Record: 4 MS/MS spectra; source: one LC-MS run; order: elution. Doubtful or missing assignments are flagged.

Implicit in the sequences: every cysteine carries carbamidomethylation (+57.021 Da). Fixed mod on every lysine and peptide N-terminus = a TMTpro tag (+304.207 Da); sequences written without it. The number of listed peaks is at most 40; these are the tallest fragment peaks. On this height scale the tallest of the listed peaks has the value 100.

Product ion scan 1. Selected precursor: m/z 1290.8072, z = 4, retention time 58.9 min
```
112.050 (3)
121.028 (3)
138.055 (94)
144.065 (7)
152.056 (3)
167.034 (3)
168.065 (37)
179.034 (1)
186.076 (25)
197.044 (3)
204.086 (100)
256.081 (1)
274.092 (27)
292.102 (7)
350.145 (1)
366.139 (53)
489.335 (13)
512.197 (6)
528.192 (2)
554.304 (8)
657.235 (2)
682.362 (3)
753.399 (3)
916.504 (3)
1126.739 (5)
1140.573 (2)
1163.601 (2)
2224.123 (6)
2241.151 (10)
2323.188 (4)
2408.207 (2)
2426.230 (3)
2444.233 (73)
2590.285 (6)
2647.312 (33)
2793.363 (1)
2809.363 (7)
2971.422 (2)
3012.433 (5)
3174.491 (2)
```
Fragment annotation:
554.30  y5
682.36  y7 +GA
753.40  y8 +A
1140.57  y13
489.34  b2 +AL
916.50  b7
138.06  HexNAc fragment
144.07  HexNAc fragment
168.07  HexNAc-2H2O
186.08  HexNAc-H2O
204.09  HexNAc
274.09  NeuAc-H2O
292.10  NeuAc
366.14  HexHexNAc
512.20  HexHexNAcFuc
528.19  Hex2HexNAc
657.24  HexHexNAcNeuAc
2241.15  Y0
2444.23  Y1
2590.29  Y1+Fuc
2647.31  Y2
2793.36  Y2+Fuc
2809.36  Y3
2971.42  Y4
Likeliest peptide: ALPGGTDN(+2919.04)ASAASAAGAPGPQR
Posterior probability: 0.90
Also possible: nothing close
PTMs: an N-glycan of composition HexNAc6Hex6Fuc1NeuAc2 on N8; Precursor error: +2.1 ppm; Backbone bonds with an ion: 6 of 21; From protein: Neuronal pentraxin receptor (Nptxr, O35764)

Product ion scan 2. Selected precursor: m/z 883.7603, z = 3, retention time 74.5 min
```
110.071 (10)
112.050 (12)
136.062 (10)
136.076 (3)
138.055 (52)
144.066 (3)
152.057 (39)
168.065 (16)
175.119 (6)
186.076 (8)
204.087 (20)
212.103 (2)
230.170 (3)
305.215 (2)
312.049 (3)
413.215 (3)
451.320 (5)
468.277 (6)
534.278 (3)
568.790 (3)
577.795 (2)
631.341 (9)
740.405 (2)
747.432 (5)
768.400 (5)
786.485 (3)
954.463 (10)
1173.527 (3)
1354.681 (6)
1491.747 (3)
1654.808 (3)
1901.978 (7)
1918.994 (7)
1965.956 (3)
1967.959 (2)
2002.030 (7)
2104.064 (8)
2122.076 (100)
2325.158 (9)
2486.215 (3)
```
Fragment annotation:
175.12  y1 +R
468.28  b1 +Y
631.34  b2 +Y
768.40  b3 +H
413.22  b4 2+ +G
954.46  b5 +E
534.28  b6 2+ +L
577.80  b7 2+ +S
568.79  b7-H2O 2+
740.41  a3
138.06  HexNAc fragment
144.07  HexNAc fragment
168.07  HexNAc-2H2O
186.08  HexNAc-H2O
204.09  HexNAc
1918.99  Y0
2122.08  Y1
2325.16  Y2
110.07  immonium H
136.08  immonium Y
305.22  cleaved tag
Likeliest peptide: YYHGELSYLN(+730.26)VTR
Posterior probability: 0.90
Also possible: nothing close
PTMs: an N-glycan of composition HexNAc2Hex2 on N10; Precursor error: +1.4 ppm; Backbone bonds with an ion: 8 of 12; From protein: Cathepsin D (Ctsd, P24268)

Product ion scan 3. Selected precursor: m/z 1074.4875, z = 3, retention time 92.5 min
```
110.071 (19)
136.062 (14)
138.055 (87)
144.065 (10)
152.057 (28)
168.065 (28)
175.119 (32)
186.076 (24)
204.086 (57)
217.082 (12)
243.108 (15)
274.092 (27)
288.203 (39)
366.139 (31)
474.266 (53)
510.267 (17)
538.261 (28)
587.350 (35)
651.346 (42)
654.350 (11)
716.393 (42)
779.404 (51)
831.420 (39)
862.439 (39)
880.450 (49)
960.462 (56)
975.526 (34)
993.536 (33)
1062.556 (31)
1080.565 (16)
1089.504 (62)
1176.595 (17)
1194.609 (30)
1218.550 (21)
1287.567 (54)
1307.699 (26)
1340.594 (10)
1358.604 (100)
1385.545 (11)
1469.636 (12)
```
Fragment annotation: none
Likeliest peptide: no confident match

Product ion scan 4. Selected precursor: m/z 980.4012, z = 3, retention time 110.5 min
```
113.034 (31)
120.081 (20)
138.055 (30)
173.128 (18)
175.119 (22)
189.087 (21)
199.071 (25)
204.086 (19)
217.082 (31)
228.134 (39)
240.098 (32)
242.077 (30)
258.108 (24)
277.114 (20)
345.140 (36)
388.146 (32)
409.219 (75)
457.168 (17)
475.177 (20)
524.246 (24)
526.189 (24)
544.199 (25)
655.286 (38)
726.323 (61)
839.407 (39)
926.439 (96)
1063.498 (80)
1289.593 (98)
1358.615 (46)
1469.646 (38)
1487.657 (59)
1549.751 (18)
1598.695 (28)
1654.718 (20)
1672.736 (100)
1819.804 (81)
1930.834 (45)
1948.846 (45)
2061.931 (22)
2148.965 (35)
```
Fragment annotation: none
Likeliest peptide: unassigned

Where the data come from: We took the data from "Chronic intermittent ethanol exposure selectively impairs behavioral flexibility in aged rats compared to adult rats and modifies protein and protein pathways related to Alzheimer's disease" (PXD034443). Sampled organism(s): Rattus norvegicus. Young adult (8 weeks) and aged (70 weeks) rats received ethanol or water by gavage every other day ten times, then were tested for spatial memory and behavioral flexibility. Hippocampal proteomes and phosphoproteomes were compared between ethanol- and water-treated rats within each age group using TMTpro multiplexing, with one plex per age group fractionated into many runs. Recorded for this sample: material: hippocampus; time: young adult (8 weeks old at start); extract: phosphopeptide enrichment; tmt mix: ethanol gavage and water gavage rats; fraction: 10. Digestion of the proteins employed trypsin. MS/MS acquired on Q Exactive HF.